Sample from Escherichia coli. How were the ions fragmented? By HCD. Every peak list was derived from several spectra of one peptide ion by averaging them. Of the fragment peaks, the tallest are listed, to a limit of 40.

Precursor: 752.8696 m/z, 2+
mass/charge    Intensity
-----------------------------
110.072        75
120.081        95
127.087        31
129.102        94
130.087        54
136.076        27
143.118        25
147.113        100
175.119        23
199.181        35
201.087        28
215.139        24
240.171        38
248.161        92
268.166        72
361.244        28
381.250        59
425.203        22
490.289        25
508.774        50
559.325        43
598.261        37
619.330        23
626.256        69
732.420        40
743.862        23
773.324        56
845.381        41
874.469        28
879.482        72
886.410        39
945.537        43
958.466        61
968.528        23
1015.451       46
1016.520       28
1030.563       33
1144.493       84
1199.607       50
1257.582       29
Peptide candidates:
1) E(-18.01)EFTHFLEELTK: 0.99
Chemical formula: C70H101N15O22
Share of listed intensity explained: 62%
Bond coverage: 8 of 11
Source protein: Enolase (eno, P0A6P9)
Ions assigned:
H immonium: 110.072
F immonium: 120.081
y1-H2O: 129.102
y1-NH3: 130.087
y1: 147.113
int(LT): 215.139
y2: 248.161
y3: 361.244
y4: 490.289
y8++: 508.774
a5: 598.261
y5: 619.330
b5: 626.256
y6: 732.420
prec-H2O++: 743.862
b6: 773.324
y7: 879.482
b7: 886.410
b8: 1015.451
b9: 1144.493
b10: 1257.582